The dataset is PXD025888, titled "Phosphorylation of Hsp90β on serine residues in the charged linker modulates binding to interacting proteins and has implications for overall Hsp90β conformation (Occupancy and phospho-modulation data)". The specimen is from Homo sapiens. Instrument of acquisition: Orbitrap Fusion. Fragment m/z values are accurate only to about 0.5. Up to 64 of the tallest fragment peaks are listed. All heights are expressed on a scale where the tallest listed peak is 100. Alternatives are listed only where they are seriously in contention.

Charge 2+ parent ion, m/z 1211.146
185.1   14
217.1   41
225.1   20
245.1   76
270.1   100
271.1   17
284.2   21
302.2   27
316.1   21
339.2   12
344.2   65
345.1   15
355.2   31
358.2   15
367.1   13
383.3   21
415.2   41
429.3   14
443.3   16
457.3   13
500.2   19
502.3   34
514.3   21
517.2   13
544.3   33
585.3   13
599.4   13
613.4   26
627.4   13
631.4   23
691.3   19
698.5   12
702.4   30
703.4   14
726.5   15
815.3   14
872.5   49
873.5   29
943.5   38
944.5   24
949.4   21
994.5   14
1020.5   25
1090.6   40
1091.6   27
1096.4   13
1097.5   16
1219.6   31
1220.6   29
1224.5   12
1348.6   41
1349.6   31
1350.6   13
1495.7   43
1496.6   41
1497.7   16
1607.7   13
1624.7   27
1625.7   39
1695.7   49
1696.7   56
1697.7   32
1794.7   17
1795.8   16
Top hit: VGILPFVAEFEEFAGLAESIFK(+8.01)
Posterior probability: 99%
PTMs: a heavy SILAC label on K22
Molecular formula: C111[13C]6H173N21[15N]2O32
Share of listed intensity explained: 61%
Species: Homo sapiens
Precursor neutral mass: 2420.277 Da
Order not shown by the fragments: V1-I3, P5-F6, F21-K22
Peak labels:
b3: 270.1
y2-H2O: 284.2
y2: 302.2
a4: 355.2
b4: 383.3
y3: 415.2
y4: 502.3
a6: 599.4
y5-H2O: 613.4
b6: 627.4
y5: 631.4
a7: 698.5
y6: 702.4
y6 M+1: 703.4
b7: 726.5
y7: 815.3
y8: 872.5
y8 M+1: 873.5
y9: 943.5
y9 M+1: 944.5
y10: 1090.6
y10 M+1: 1091.6
y11: 1219.6
y11 M+1: 1220.6
y12: 1348.6
y12 M+1: 1349.6
y13: 1495.7
y13 M+1: 1496.6
y14-NH3: 1607.7
y14: 1624.7
y15: 1695.7
y15 M+1: 1696.7
y16: 1794.7
y16 M+1: 1795.8